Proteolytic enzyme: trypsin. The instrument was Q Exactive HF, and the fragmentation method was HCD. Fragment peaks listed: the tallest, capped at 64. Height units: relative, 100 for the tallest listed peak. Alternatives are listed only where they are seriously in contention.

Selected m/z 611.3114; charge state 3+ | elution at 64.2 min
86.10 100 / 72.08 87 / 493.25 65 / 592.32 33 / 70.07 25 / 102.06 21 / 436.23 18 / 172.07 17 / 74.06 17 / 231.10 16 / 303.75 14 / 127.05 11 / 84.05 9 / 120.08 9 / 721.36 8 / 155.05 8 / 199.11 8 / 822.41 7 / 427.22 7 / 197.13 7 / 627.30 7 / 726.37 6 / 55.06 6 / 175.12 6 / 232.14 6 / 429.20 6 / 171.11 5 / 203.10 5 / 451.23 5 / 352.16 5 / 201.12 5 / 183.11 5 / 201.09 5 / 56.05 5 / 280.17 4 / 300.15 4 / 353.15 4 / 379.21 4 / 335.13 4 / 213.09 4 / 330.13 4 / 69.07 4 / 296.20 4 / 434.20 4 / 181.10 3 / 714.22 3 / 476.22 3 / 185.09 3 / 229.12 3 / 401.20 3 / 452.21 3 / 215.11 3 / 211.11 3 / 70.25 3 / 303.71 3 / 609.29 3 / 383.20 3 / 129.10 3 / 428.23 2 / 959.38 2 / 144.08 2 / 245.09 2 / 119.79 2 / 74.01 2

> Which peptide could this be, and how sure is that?
GNPTVEAEVITEVGGFGR, probability 0.99

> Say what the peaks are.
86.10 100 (Imm-L/I) / 72.08 87 (Imm-V) / 493.25 65 (y5) / 592.32 33 (y6) / 70.07 25 (Imm-P) / 102.06 21 (Imm-E) / 436.23 18 (y4) / 172.07 17 (b2) / 74.06 17 (Imm-T) / 231.10 16 (internal TE) / 303.75 14 (?) / 127.05 11 (?) / 84.05 9 (Imm-E-H2O) / 120.08 9 (Imm-F) / 721.36 8 (y7) / 155.05 8 (b2-NH3) / 199.11 8 (internal PT) / 822.41 7 (y8) / 427.22 7 (internal PTVE) / 197.13 7 (?) / 627.30 7 (internal PTVEAE) / 726.37 6 (?) / 55.06 6 (?) / 175.12 6 (y1) / 232.14 6 (y2) / 429.20 6 (internal VEAE) / 171.11 5 (internal PT-CO) / 203.10 5 (internal TE-CO) / 451.23 5 (b5-H2O) / 352.16 5 (b4-H2O) / 201.12 5 (internal TV) / 183.11 5 (internal TV-H2O) / 201.09 5 (internal EA) / 56.05 5 (?) / 280.17 4 (?) / 300.15 4 (internal VEA) / 353.15 4 (b4-NH3) / 379.21 4 (y3) / 335.13 4 (?) / 213.09 4 (internal TE-H2O) / 330.13 4 (internal EAE) / 69.07 4 (?) / 296.20 4 (?) / 434.20 4 (?) / 181.10 3 (internal PT-H2O) / 714.22 3 (?) / 476.22 3 (y5-NH3) / 185.09 3 (?) / 229.12 3 (internal VE) / 401.20 3 (?) / 452.21 3 (b5-NH3) / 215.11 3 (y2-NH3) / 211.11 3 (internal VE-H2O) / 70.25 3 (?) / 303.71 3 (?) / 609.29 3 (?) / 383.20 3 (?) / 129.10 3 (?) / 428.23 2 (?) / 959.38 2 (?) / 144.08 2 (a2) / 245.09 2 (?) / 119.79 2 (?) / 74.01 2 (?)

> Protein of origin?
Enolase (eno, A0A3F3HFR4), residues 17 to 34.

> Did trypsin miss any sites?
Zero missed sites.

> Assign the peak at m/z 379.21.
The peak at m/z 379.21 belongs to y3, i.e. the last 3 residues (FGR), charge 1+.